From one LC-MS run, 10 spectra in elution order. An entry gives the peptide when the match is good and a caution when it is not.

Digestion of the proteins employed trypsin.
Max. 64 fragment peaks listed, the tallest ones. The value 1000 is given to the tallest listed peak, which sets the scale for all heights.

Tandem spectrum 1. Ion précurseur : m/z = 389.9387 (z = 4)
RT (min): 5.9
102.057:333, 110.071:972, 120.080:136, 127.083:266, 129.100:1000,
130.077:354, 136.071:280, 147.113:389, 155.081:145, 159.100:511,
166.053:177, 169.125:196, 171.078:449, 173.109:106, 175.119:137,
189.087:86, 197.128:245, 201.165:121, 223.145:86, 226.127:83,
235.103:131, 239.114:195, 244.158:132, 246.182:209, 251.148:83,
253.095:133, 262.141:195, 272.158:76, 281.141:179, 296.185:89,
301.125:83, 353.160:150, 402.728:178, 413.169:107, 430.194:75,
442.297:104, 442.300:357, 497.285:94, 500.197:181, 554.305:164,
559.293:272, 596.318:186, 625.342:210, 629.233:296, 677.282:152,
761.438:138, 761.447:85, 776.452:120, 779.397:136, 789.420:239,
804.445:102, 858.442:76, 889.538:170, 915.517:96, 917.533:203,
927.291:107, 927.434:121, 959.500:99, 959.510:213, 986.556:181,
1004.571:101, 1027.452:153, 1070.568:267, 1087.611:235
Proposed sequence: KGEDVTHLYHDDK, probability 90%
Chemical formula: C67H101N19O24
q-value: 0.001
Peak identities:
102.057:333 <?>, 110.071:972 <imm H>, 120.080:136 <?>, 127.083:266 <?>, 129.100:1000 <?>,
130.077:354 <?>, 136.071:280 <?>, 147.113:389 <y1>, 155.081:145 <?>, 159.100:511 <?>,
166.053:177 <?>, 169.125:196 <?>, 171.078:449 <?>, 173.109:106 <?>, 175.119:137 <?>,
189.087:86 <y3++>, 197.128:245 <?>, 201.165:121 <?>, 223.145:86 <?>, 226.127:83 <?>,
235.103:131 <?>, 239.114:195 <?>, 244.158:132 <?>, 246.182:209 <?>, 251.148:83 <?>,
253.095:133 <?>, 262.141:195 <y2>, 272.158:76 <?>, 281.141:179 <?>, 296.185:89 <?>,
301.125:83 <?>, 353.160:150 <?>, 402.728:178 <?>, 413.169:107 <b4-NH3>, 430.194:75 <b4>,
442.297:104 <?>, 442.300:357 <?>, 497.285:94 <?>, 500.197:181 <?>, 554.305:164 <?>,
559.293:272 <?>, 596.318:186 <?>, 625.342:210 <?>, 629.233:296 <?>, 677.282:152 <?>,
761.438:138 <?>, 761.447:85 <?>, 776.452:120 <?>, 779.397:136 <?>, 789.420:239 <?>,
804.445:102 <?>, 858.442:76 <?>, 889.538:170 <?>, 915.517:96 <?>, 917.533:203 <?>,
927.291:107 <?>, 927.434:121 <y7>, 959.500:99 <?>, 959.510:213 <?>, 986.556:181 <?>,
1004.571:101 <?>, 1027.452:153 <?>, 1070.568:267 <?>, 1087.611:235 <?>

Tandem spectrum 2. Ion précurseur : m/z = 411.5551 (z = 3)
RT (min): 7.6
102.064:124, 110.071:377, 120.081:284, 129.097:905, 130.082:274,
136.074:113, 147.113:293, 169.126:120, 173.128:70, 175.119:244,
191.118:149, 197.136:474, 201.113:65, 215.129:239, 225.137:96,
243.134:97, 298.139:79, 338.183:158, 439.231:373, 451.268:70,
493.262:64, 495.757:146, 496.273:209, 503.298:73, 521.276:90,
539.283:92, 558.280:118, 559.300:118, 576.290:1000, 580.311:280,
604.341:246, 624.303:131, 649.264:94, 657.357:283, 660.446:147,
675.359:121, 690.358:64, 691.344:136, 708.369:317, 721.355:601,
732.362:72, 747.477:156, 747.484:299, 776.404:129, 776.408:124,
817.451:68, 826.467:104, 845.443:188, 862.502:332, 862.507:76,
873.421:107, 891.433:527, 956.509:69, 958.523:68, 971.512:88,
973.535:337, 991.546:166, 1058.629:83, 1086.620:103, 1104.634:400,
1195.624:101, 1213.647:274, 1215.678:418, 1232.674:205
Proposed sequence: QIVDTVHTYR at M+1, probability 99%
Chemical formula: C54H86N16O17
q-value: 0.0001
Peak identities:
102.064:124 <?>, 110.071:377 <imm H>, 120.081:284 <?>, 129.097:905 <?>, 130.082:274 <?>,
136.074:113 <imm Y>, 147.113:293 <?>, 169.126:120 <?>, 173.128:70 <?>, 175.119:244 <y1>,
191.118:149 <?>, 197.136:474 <?>, 201.113:65 <?>, 215.129:239 <?>, 225.137:96 <?>,
243.134:97 <?>, 298.139:79 <?>, 338.183:158 <y2>, 439.231:373 <y3>, 451.268:70 <?>,
493.262:64 <?>, 495.757:146 <y8++>, 496.273:209 <?>, 503.298:73 <?>, 521.276:90 <?>,
539.283:92 <b5-H2O>, 558.280:118 <y4-H2O>, 559.300:118 <?>, 576.290:1000 <y4>, 580.311:280 <?>,
604.341:246 <?>, 624.303:131 <?>, 649.264:94 <?>, 657.357:283 <?>, 660.446:147 <?>,
675.359:121 <y5>, 690.358:64 <?>, 691.344:136 <?>, 708.369:317 <?>, 721.355:601 <?>,
732.362:72 <?>, 747.477:156 <?>, 747.484:299 <?>, 776.404:129 <y6>, 776.408:124 <?>,
817.451:68 <?>, 826.467:104 <?>, 845.443:188 <?>, 862.502:332 <?>, 862.507:76 <?>,
873.421:107 <y7-H2O>, 891.433:527 <y7>, 956.509:69 <?>, 958.523:68 <?>, 971.512:88 <?>,
973.535:337 <?>, 991.546:166 <?>, 1058.629:83 <?>, 1086.620:103 <?>, 1104.634:400 <?>,
1195.624:101 <?>, 1213.647:274 <?>, 1215.678:418 <?>, 1232.674:205 <?>

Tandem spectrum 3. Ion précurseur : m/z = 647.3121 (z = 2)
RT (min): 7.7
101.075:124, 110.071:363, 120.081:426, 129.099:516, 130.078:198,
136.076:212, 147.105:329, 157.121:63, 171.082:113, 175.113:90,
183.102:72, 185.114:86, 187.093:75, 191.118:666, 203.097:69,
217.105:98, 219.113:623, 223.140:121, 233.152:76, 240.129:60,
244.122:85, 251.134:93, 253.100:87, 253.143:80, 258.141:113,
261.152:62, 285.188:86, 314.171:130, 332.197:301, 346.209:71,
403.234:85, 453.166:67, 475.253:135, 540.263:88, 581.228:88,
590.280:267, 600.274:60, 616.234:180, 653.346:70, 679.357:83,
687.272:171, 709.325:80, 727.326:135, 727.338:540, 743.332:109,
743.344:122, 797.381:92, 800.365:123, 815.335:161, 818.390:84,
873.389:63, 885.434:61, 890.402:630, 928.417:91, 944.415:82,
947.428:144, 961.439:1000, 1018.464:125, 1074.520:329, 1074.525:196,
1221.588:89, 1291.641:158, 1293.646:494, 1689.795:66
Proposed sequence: AFIAYHDEAQK at M+1, probability 90%
Chemical formula: C59H85N15O18
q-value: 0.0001
Peak identities:
101.075:124 <?>, 110.071:363 <imm H>, 120.081:426 <imm F>, 129.099:516 <?>, 130.078:198 <?>,
136.076:212 <imm Y>, 147.105:329 <?>, 157.121:63 <?>, 171.082:113 <?>, 175.113:90 <?>,
183.102:72 <?>, 185.114:86 <?>, 187.093:75 <?>, 191.118:666 <a2>, 203.097:69 <?>,
217.105:98 <?>, 219.113:623 <b2>, 223.140:121 <?>, 233.152:76 <?>, 240.129:60 <?>,
244.122:85 <?>, 251.134:93 <?>, 253.100:87 <?>, 253.143:80 <?>, 258.141:113 <?>,
261.152:62 <?>, 285.188:86 <?>, 314.171:130 <?>, 332.197:301 <b3>, 346.209:71 <y3>,
403.234:85 <b4>, 453.166:67 <?>, 475.253:135 <y4>, 540.263:88 <?>, 581.228:88 <?>,
590.280:267 <y5>, 600.274:60 <?>, 616.234:180 <?>, 653.346:70 <?>, 679.357:83 <?>,
687.272:171 <?>, 709.325:80 <y6-H2O>, 727.326:135 <?>, 727.338:540 <y6>, 743.332:109 <?>,
743.344:122 <?>, 797.381:92 <?>, 800.365:123 <?>, 815.335:161 <?>, 818.390:84 <b7>,
873.389:63 <?>, 885.434:61 <?>, 890.402:630 <y7>, 928.417:91 <?>, 944.415:82 <y8-NH3>,
947.428:144 <b8>, 961.439:1000 <y8>, 1018.464:125 <b9>, 1074.520:329 <y9>, 1074.525:196 <?>,
1221.588:89 <y10>, 1291.641:158 <?>, 1293.646:494 <?>, 1689.795:66 <?>

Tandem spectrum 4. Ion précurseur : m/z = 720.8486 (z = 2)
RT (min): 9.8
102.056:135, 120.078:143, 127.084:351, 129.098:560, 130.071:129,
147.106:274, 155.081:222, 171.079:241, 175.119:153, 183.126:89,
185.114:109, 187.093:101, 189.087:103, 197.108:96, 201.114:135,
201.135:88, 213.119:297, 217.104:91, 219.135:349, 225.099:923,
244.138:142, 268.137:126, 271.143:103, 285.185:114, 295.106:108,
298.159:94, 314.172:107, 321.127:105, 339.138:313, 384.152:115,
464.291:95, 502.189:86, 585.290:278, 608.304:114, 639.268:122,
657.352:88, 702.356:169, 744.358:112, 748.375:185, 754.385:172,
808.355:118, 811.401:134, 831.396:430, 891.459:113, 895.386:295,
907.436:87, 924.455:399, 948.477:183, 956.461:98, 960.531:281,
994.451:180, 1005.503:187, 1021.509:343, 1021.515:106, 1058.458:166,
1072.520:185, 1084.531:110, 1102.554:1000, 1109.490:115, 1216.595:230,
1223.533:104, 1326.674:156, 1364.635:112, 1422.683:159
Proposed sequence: SHNPGGPTNDFGIK, probability 90%
Chemical formula: C62H93N19O21
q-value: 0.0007
Peak identities:
102.056:135 <?>, 120.078:143 <?>, 127.084:351 <?>, 129.098:560 <?>, 130.071:129 <?>,
147.106:274 <?>, 155.081:222 <?>, 171.079:241 <?>, 175.119:153 <?>, 183.126:89 <?>,
185.114:109 <?>, 187.093:101 <?>, 189.087:103 <?>, 197.108:96 <?>, 201.114:135 <?>,
201.135:88 <?>, 213.119:297 <?>, 217.104:91 <?>, 219.135:349 <?>, 225.099:923 <b2>,
244.138:142 <?>, 268.137:126 <?>, 271.143:103 <?>, 285.185:114 <?>, 295.106:108 <?>,
298.159:94 <?>, 314.172:107 <?>, 321.127:105 <b3-H2O>, 339.138:313 <b3>, 384.152:115 <?>,
464.291:95 <y4>, 502.189:86 <?>, 585.290:278 <?>, 608.304:114 <?>, 639.268:122 <?>,
657.352:88 <?>, 702.356:169 <?>, 744.358:112 <?>, 748.375:185 <?>, 754.385:172 <?>,
808.355:118 <?>, 811.401:134 <?>, 831.396:430 <?>, 891.459:113 <y8>, 895.386:295 <?>,
907.436:87 <?>, 924.455:399 <?>, 948.477:183 <y9>, 956.461:98 <?>, 960.531:281 <?>,
994.451:180 <?>, 1005.503:187 <y10>, 1021.509:343 <?>, 1021.515:106 <?>, 1058.458:166 <?>,
1072.520:185 <?>, 1084.531:110 <y11-H2O>, 1102.554:1000 <y11>, 1109.490:115 <?>, 1216.595:230 <y12>,
1223.533:104 <?>, 1326.674:156 <?>, 1364.635:112 <?>, 1422.683:159 <?>

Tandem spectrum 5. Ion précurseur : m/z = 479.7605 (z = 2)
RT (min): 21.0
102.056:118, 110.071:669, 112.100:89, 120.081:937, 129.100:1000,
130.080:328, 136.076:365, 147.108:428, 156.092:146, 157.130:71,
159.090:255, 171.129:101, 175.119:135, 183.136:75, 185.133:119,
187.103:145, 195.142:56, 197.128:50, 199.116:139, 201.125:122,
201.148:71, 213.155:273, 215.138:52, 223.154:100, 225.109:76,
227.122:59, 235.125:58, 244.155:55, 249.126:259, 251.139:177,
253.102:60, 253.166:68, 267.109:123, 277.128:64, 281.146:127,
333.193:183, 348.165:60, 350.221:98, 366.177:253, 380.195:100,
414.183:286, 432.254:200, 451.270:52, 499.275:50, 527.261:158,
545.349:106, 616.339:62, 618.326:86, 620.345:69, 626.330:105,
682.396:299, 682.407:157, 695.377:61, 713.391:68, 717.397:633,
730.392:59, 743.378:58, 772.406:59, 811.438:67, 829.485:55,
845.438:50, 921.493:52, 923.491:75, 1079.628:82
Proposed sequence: FEHIVWK, probability 75% / other, probability 25%
Peak identities:
102.056:118 <imm E>, 110.071:669 <imm H>, 112.100:89 <?>, 120.081:937 <imm F>, 129.100:1000 <?>,
130.080:328 <?>, 136.076:365 <?>, 147.108:428 <?>, 156.092:146 <?>, 157.130:71 <?>,
159.090:255 <imm W>, 171.129:101 <?>, 175.119:135 <?>, 183.136:75 <?>, 185.133:119 <?>,
187.103:145 <?>, 195.142:56 <?>, 197.128:50 <?>, 199.116:139 <?>, 201.125:122 <?>,
201.148:71 <?>, 213.155:273 <?>, 215.138:52 <?>, 223.154:100 <?>, 225.109:76 <?>,
227.122:59 <?>, 235.125:58 <?>, 244.155:55 <?>, 249.126:259 <a2>, 251.139:177 <?>,
253.102:60 <?>, 253.166:68 <?>, 267.109:123 <?>, 277.128:64 <?>, 281.146:127 <?>,
333.193:183 <y2>, 348.165:60 <?>, 350.221:98 <internal-HIV>, 366.177:253 <?>, 380.195:100 <internal-EHI>,
414.183:286 <b3>, 432.254:200 <y3>, 451.270:52 <?>, 499.275:50 <?>, 527.261:158 <b4>,
545.349:106 <y4>, 616.339:62 <?>, 618.326:86 <?>, 620.345:69 <?>, 626.330:105 <b5>,
682.396:299 <?>, 682.407:157 <y5>, 695.377:61 <?>, 713.391:68 <?>, 717.397:633 <?>,
730.392:59 <?>, 743.378:58 <?>, 772.406:59 <?>, 811.438:67 <y6>, 829.485:55 <?>,
845.438:50 <?>, 921.493:52 <?>, 923.491:75 <?>, 1079.628:82 <?>

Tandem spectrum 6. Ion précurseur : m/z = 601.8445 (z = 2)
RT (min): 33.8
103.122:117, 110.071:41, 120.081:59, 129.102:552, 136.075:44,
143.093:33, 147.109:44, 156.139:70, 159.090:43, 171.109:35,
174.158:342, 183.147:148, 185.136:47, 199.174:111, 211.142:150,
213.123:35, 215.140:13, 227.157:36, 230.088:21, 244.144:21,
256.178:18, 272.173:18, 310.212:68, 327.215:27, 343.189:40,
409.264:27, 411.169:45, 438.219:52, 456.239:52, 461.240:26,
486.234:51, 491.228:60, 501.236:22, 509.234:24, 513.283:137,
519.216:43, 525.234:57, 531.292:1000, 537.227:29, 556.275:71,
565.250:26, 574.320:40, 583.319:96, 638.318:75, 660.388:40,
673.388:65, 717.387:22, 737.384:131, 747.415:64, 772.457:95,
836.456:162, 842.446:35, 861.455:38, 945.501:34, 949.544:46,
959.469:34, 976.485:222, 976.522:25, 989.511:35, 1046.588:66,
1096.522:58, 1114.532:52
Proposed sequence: GVPLVVISSGM(ox)K, probability 95%
Chemical formula: C53H95N13O16S
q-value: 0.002
Peak identities:
103.122:117 <?>, 110.071:41 <?>, 120.081:59 <?>, 129.102:552 <a2>, 136.075:44 <?>,
143.093:33 <?>, 147.109:44 <?>, 156.139:70 <?>, 159.090:43 <?>, 171.109:35 <?>,
174.158:342 <?>, 183.147:148 <?>, 185.136:47 <?>, 199.174:111 <?>, 211.142:150 <?>,
213.123:35 <?>, 215.140:13 <?>, 227.157:36 <?>, 230.088:21 <?>, 244.144:21 <?>,
256.178:18 <?>, 272.173:18 <?>, 310.212:68 <internal-VPL>, 327.215:27 <?>, 343.189:40 <?>,
409.264:27 <?>, 411.169:45 <?>, 438.219:52 <?>, 456.239:52 <?>, 461.240:26 <?>,
486.234:51 <?>, 491.228:60 <?>, 501.236:22 <?>, 509.234:24 <?>, 513.283:137 <?>,
519.216:43 <?>, 525.234:57 <y5>, 531.292:1000 <?>, 537.227:29 <?>, 556.275:71 <?>,
565.250:26 <?>, 574.320:40 <y6-CH4SO>, 583.319:96 <?>, 638.318:75 <y6>, 660.388:40 <?>,
673.388:65 <y7-CH4SO>, 717.387:22 <?>, 737.384:131 <y7>, 747.415:64 <?>, 772.457:95 <y8-CH4SO>,
836.456:162 <y8>, 842.446:35 <?>, 861.455:38 <?>, 945.501:34 <?>, 949.544:46 <y9>,
959.469:34 <?>, 976.485:222 <?>, 976.522:25 <?>, 989.511:35 <?>, 1046.588:66 <y10>,
1096.522:58 <?>, 1114.532:52 <?>

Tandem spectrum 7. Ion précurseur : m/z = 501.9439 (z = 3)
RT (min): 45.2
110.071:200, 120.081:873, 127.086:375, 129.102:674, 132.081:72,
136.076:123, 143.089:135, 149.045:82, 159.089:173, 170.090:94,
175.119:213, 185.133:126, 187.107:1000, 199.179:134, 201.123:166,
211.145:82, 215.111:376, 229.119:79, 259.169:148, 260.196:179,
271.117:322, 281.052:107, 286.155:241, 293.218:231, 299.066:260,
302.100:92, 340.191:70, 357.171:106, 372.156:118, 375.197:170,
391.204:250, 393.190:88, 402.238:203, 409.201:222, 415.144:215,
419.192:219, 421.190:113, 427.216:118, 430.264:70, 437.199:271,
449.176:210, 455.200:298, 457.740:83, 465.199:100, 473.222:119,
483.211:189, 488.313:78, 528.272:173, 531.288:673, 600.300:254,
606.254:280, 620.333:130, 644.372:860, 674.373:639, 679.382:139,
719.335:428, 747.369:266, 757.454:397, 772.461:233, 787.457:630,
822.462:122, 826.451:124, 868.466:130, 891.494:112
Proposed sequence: AKDGEVFLLENLR, probability 99%
Chemical formula: C67H110N18O21
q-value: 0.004
Peak identities:
110.071:200 <?>, 120.081:873 <imm F>, 127.086:375 <?>, 129.102:674 <?>, 132.081:72 <?>,
136.076:123 <?>, 143.089:135 <?>, 149.045:82 <?>, 159.089:173 <?>, 170.090:94 <?>,
175.119:213 <y1>, 185.133:126 <?>, 187.107:1000 <?>, 199.179:134 <?>, 201.123:166 <?>,
211.145:82 <?>, 215.111:376 <?>, 229.119:79 <?>, 259.169:148 <?>, 260.196:179 <?>,
271.117:322 <?>, 281.052:107 <?>, 286.155:241 <?>, 293.218:231 <?>, 299.066:260 <?>,
302.100:92 <internal-DGE>, 340.191:70 <?>, 357.171:106 <?>, 372.156:118 <?>, 375.197:170 <?>,
391.204:250 <?>, 393.190:88 <?>, 402.238:203 <?>, 409.201:222 <?>, 415.144:215 <?>,
419.192:219 <?>, 421.190:113 <?>, 427.216:118 <?>, 430.264:70 <?>, 437.199:271 <?>,
449.176:210 <?>, 455.200:298 <?>, 457.740:83 <?>, 465.199:100 <?>, 473.222:119 <?>,
483.211:189 <?>, 488.313:78 <?>, 528.272:173 <?>, 531.288:673 <y4>, 600.300:254 <b6>,
606.254:280 <?>, 620.333:130 <?>, 644.372:860 <y5>, 674.373:639 <?>, 679.382:139 <?>,
719.335:428 <?>, 747.369:266 <b7>, 757.454:397 <y6>, 772.461:233 <?>, 787.457:630 <?>,
822.462:122 <?>, 826.451:124 <?>, 868.466:130 <?>, 891.494:112 <?>

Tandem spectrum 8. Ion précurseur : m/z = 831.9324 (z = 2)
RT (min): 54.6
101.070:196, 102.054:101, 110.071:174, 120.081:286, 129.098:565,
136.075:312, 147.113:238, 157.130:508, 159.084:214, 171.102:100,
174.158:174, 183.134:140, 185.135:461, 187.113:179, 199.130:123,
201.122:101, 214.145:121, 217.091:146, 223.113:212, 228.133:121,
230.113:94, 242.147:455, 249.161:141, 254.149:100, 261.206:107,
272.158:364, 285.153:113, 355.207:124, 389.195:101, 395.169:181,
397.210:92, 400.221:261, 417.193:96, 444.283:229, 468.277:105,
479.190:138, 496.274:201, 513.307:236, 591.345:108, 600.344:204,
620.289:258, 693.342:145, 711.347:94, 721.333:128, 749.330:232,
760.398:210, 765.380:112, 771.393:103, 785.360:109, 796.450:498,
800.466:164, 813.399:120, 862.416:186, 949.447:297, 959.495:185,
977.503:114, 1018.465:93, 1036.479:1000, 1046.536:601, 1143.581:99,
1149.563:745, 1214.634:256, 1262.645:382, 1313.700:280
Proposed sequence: SALQLISSLESEEQK at M+1, probability 99%
Chemical formula: C70H120N18O28
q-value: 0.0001
Peak identities:
101.070:196 <imm Q>, 102.054:101 <imm E>, 110.071:174 <?>, 120.081:286 <?>, 129.098:565 <?>,
136.075:312 <?>, 147.113:238 <y1>, 157.130:508 <?>, 159.084:214 <?>, 171.102:100 <?>,
174.158:174 <?>, 183.134:140 <?>, 185.135:461 <?>, 187.113:179 <?>, 199.130:123 <?>,
201.122:101 <?>, 214.145:121 <?>, 217.091:146 <?>, 223.113:212 <?>, 228.133:121 <?>,
230.113:94 <?>, 242.147:455 <?>, 249.161:141 <?>, 254.149:100 <b3-H2O>, 261.206:107 <?>,
272.158:364 <b3>, 285.153:113 <?>, 355.207:124 <?>, 389.195:101 <?>, 395.169:181 <?>,
397.210:92 <?>, 400.221:261 <b4>, 417.193:96 <?>, 444.283:229 <?>, 468.277:105 <?>,
479.190:138 <?>, 496.274:201 <b5-NH3>, 513.307:236 <b5>, 591.345:108 <?>, 600.344:204 <?>,
620.289:258 <y5>, 693.342:145 <?>, 711.347:94 <?>, 721.333:128 <?>, 749.330:232 <y6>,
760.398:210 <?>, 765.380:112 <?>, 771.393:103 <?>, 785.360:109 <?>, 796.450:498 <?>,
800.466:164 <?>, 813.399:120 <?>, 862.416:186 <y7>, 949.447:297 <y8>, 959.495:185 <?>,
977.503:114 <?>, 1018.465:93 <y9-H2O>, 1036.479:1000 <y9>, 1046.536:601 <?>, 1143.581:99 <?>,
1149.563:745 <y10>, 1214.634:256 <?>, 1262.645:382 <y11>, 1313.700:280 <?>

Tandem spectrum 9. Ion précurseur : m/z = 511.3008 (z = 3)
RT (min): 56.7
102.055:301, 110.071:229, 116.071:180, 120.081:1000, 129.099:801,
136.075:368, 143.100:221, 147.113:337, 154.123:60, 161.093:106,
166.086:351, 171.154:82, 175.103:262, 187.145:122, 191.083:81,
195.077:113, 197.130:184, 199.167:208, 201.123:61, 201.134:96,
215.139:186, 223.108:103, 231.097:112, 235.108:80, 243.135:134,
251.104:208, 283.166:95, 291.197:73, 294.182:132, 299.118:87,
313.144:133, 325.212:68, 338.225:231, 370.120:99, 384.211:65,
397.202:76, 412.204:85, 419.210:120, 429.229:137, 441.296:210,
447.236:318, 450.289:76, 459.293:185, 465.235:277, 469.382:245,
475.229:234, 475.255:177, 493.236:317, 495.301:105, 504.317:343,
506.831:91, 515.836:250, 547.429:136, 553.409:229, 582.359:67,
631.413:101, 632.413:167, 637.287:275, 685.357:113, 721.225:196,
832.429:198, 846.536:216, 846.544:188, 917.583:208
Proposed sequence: EEEILATLKPLFK at M+1, probability 99%
Chemical formula: C72H119N15O21
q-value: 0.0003
Peak identities:
102.055:301 <a1>, 110.071:229 <?>, 116.071:180 <?>, 120.081:1000 <imm F>, 129.099:801 <?>,
136.075:368 <?>, 143.100:221 <?>, 147.113:337 <y1>, 154.123:60 <?>, 161.093:106 <?>,
166.086:351 <?>, 171.154:82 <?>, 175.103:262 <?>, 187.145:122 <?>, 191.083:81 <?>,
195.077:113 <?>, 197.130:184 <?>, 199.167:208 <?>, 201.123:61 <?>, 201.134:96 <?>,
215.139:186 <?>, 223.108:103 <?>, 231.097:112 <a2>, 235.108:80 <?>, 243.135:134 <?>,
251.104:208 <?>, 283.166:95 <?>, 291.197:73 <?>, 294.182:132 <y2>, 299.118:87 <?>,
313.144:133 <?>, 325.212:68 <?>, 338.225:231 <?>, 370.120:99 <?>, 384.211:65 <?>,
397.202:76 <?>, 412.204:85 <?>, 419.210:120 <?>, 429.229:137 <?>, 441.296:210 <?>,
447.236:318 <?>, 450.289:76 <y8-H2O++>, 459.293:185 <y8++>, 465.235:277 <?>, 469.382:245 <?>,
475.229:234 <?>, 475.255:177 <?>, 493.236:317 <?>, 495.301:105 <?>, 504.317:343 <y4>,
506.831:91 <y9-H2O++>, 515.836:250 <y9++>, 547.429:136 <?>, 553.409:229 <?>, 582.359:67 <?>,
631.413:101 <?>, 632.413:167 <y5>, 637.287:275 <?>, 685.357:113 <?>, 721.225:196 <?>,
832.429:198 <?>, 846.536:216 <?>, 846.544:188 <y7>, 917.583:208 <y8>

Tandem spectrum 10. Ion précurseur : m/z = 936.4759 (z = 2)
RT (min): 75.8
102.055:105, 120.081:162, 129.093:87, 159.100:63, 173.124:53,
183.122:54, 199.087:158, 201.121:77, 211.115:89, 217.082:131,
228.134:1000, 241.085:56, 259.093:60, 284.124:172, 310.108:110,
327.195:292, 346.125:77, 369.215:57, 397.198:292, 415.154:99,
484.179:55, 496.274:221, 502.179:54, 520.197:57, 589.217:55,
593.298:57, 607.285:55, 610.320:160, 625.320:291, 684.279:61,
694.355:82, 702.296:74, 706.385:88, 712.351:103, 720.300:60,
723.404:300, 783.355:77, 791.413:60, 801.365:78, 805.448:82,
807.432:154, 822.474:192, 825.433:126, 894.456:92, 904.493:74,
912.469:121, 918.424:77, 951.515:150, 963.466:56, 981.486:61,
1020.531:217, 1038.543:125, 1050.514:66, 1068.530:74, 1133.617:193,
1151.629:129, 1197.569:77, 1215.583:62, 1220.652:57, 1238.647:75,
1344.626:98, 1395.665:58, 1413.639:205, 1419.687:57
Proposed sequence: TTTTTTLAPSQGTSTTTAK at M+3, probability 60% / other, probability 40%
Peak identities:
102.055:105 <?>, 120.081:162 <?>, 129.093:87 <?>, 159.100:63 <?>, 173.124:53 <?>,
183.122:54 <?>, 199.087:158 <?>, 201.121:77 <y2-NH3>, 211.115:89 <?>, 217.082:131 <?>,
228.134:1000 <?>, 241.085:56 <?>, 259.093:60 <?>, 284.124:172 <?>, 310.108:110 <?>,
327.195:292 <?>, 346.125:77 <?>, 369.215:57 <?>, 397.198:292 <?>, 415.154:99 <?>,
484.179:55 <?>, 496.274:221 <?>, 502.179:54 <?>, 520.197:57 <?>, 589.217:55 <?>,
593.298:57 <?>, 607.285:55 <b6>, 610.320:160 <?>, 625.320:291 <?>, 684.279:61 <?>,
694.355:82 <?>, 702.296:74 <?>, 706.385:88 <?>, 712.351:103 <?>, 720.300:60 <?>,
723.404:300 <?>, 783.355:77 <?>, 791.413:60 <b8>, 801.365:78 <?>, 805.448:82 <?>,
807.432:154 <?>, 822.474:192 <?>, 825.433:126 <?>, 894.456:92 <y9>, 904.493:74 <?>,
912.469:121 <?>, 918.424:77 <?>, 951.515:150 <?>, 963.466:56 <y10-H2O>, 981.486:61 <y10>,
1020.531:217 <?>, 1038.543:125 <?>, 1050.514:66 <?>, 1068.530:74 <?>, 1133.617:193 <?>,
1151.629:129 <?>, 1197.569:77 <?>, 1215.583:62 <?>, 1220.652:57 <?>, 1238.647:75 <?>,
1344.626:98 <?>, 1395.665:58 <?>, 1413.639:205 <?>, 1419.687:57 <?>